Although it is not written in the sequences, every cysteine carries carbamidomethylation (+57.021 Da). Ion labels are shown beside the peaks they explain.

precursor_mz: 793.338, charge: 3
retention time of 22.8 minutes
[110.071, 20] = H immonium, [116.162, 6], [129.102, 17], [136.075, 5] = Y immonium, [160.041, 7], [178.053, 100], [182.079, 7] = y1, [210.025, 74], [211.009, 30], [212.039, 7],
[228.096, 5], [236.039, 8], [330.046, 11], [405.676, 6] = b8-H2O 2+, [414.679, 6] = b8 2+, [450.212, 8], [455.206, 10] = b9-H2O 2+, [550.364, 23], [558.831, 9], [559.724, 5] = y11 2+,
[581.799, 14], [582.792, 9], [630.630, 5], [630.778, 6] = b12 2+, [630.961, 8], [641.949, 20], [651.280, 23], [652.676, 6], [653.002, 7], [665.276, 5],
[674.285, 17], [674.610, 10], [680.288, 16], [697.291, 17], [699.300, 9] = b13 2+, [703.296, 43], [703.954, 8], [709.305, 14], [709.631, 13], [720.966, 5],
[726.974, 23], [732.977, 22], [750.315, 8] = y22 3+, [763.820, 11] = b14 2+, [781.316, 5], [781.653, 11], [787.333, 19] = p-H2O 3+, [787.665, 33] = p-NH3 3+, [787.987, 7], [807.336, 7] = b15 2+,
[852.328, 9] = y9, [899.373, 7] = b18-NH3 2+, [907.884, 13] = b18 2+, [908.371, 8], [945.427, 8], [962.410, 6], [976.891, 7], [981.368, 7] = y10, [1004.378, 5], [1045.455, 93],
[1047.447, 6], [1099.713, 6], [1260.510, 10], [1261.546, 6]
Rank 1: ESRSGHSSVFGQ(deam)HESGSGHSSAY
Confidence: moderate, 80%
Alternatives: -

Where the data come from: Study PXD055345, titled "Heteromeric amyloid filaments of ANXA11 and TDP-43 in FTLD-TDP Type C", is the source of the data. Sample species: Homo sapiens. Sample conditions: material: prefrontal cortex, sarkosyl-insoluble filament extract; clinical group: FTLD-TDP type C; extract: sarkosyl-insoluble, chymotrypsin digest; fraction: 1. Peptides were produced with chymotrypsin as the protease. The fragmentation method was HCD, and the measurements were made on Q Exactive Plus.